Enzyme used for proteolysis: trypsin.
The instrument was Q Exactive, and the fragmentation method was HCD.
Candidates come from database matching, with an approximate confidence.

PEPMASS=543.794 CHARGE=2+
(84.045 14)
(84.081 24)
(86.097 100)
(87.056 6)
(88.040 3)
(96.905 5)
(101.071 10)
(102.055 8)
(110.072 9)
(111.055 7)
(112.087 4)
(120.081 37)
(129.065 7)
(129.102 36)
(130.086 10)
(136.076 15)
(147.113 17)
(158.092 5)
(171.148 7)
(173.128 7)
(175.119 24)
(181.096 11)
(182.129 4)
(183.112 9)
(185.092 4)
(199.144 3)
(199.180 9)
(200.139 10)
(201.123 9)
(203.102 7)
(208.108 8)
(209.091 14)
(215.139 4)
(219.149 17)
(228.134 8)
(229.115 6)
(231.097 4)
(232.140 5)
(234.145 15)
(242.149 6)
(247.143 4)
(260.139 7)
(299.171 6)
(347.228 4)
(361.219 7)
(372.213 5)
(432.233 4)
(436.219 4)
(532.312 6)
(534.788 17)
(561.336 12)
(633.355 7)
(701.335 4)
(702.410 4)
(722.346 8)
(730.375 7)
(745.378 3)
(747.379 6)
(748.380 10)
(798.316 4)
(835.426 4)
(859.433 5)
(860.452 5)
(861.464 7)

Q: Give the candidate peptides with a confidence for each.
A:
- QPLETGNLSK 0.99

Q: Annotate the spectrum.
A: {"imm(E-18)": 84.045, "imm(K-17)": 84.081, "imm(L/I)": 86.097, "imm(N)": 87.056, "a1": 101.071, "imm(E)": 102.055, "y1-18": 129.102, "y1-17": 130.086, "y1": 147.113, "b2-18": 208.108, "b2-17": 209.091, "y2": 234.145, "y3": 347.228, "p-18^2": 534.788, "b7-18": 722.346, "y7-18": 730.375, "y7": 748.380, "b8-18": 835.426, "y8": 861.464}